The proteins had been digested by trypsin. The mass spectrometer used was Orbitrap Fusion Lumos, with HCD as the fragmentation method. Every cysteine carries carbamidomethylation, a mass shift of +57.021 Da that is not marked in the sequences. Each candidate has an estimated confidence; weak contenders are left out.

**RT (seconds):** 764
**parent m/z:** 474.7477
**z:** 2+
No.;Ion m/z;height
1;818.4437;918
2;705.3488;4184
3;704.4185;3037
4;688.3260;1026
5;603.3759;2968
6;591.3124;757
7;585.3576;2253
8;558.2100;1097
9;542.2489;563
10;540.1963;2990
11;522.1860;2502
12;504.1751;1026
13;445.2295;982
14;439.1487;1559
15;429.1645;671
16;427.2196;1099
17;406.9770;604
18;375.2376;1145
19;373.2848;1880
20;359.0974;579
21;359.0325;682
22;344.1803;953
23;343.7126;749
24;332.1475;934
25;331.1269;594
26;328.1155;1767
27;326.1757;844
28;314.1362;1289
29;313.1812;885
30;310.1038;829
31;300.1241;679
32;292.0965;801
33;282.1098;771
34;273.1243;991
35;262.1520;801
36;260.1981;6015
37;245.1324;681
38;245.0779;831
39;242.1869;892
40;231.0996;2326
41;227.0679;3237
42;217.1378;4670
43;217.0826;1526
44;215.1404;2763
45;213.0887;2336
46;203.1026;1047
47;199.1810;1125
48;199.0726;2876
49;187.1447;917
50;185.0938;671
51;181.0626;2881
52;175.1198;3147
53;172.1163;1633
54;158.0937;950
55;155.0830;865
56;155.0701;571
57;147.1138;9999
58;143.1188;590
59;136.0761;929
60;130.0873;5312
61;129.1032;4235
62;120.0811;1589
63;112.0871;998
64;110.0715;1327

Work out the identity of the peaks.
* 147.1138 = y1 +K
* 260.1981 = y2 +I
* 373.2848 = y3 +L
* 603.3759 = y5 +ET
* 704.4185 = y6 +T
* 245.0779 = b2 +ED
* 129.1032 = y1-H2O
* 130.0873 = y1-NH3
* 242.1869 = y2-H2O
* 585.3576 = y5-H2O
* 343.7126 = y6-H2O^2
* 227.0679 = b2-H2O
* 328.1155 = b3-H2O
* 558.2100 = b5-H2O
* 217.0826 = a2
* 314.1362 = internal TET-H2O
* 332.1475 = internal TET
* 445.2295 = internal TETL

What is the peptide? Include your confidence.
EDTETLIK, almost certain

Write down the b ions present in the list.
b2.

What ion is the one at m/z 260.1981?
The peak at m/z 260.1981 is assigned to y2, which represents the last 2 residues (IK), charge 1+.

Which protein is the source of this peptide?
Testis-expressed protein 10 (TEX10, Q9NXF1), residues 497 to 504.